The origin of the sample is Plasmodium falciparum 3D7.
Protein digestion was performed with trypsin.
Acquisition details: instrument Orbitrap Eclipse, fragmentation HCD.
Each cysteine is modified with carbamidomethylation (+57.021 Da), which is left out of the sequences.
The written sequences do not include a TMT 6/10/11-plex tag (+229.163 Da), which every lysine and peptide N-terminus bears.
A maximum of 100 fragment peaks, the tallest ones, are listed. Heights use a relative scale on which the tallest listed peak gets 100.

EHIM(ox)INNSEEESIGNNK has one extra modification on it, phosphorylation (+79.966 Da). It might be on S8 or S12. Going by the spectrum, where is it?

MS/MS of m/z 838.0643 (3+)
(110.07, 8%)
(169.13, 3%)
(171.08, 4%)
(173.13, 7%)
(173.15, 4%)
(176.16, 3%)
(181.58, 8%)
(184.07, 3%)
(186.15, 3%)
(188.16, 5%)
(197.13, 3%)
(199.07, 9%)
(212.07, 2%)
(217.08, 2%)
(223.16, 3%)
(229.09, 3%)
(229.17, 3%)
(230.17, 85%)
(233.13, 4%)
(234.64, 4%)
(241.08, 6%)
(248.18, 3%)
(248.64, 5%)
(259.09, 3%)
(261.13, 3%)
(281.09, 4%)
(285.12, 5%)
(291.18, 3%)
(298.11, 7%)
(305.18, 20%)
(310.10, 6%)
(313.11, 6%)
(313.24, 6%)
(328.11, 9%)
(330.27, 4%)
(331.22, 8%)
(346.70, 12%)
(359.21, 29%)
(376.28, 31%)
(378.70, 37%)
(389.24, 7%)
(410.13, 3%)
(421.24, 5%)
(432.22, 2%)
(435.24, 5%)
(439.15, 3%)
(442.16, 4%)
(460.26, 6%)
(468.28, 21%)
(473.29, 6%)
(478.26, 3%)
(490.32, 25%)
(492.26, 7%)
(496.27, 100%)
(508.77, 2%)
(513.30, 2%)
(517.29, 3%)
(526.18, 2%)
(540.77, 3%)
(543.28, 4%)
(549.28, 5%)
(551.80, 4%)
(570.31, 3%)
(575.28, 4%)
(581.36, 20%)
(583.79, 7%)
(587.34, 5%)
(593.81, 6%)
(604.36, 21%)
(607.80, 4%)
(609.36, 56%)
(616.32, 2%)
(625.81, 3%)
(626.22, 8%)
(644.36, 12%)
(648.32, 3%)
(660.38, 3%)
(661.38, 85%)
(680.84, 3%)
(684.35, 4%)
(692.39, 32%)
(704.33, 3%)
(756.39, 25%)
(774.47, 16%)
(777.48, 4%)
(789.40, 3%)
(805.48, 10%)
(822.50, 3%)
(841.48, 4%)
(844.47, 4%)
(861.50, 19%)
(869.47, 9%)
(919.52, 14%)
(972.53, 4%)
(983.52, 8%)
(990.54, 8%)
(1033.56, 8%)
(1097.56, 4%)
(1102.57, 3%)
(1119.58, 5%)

The modification is located at S8, i.e. EHIM(ox)INNS(ph)EEESIGNNK. Ion evidence (y6 at 861.50, y7 at 990.54 and y8 at 1119.58) fits S8, not S12.

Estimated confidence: 99%
Matched peaks: 110.07 imm H; 199.07 int ES-H2O; 217.08 int ES; 229.09 int NN; 230.17 cleaved tag; 233.13 int IM(ox)-CO; 241.08 int EE-H2O; 248.64 b2++; 259.09 int EE; 261.13 int IM(ox); 305.18 b3++; 331.22 a1; 359.21 b1; 376.28 y1; 378.70 b4++; 435.24 b5++; 468.28 a2; 473.29 y2-NH3; 478.26 b2-H2O; 490.32 y2; 492.26 b6++; 496.27 b2; 540.77 b7-NH3++; 549.28 b7++; 581.36 a3; 583.79 b8-H3PO4++; 587.34 y3-NH3; 604.36 y3; 609.36 b3; 644.36 y4-NH3; 648.32 b9-H3PO4++; 661.38 y4; 692.39 b4-CH4SO; 756.39 b4; 774.47 y5; 805.48 b5-CH4SO; 841.48 a5; 844.47 y6-NH3; 861.50 y6; 869.47 b5; 919.52 b6-CH4SO; 972.53 y7-H2O; 983.52 b6; 990.54 y7; 1033.56 b7-CH4SO; 1097.56 b7; 1119.58 y8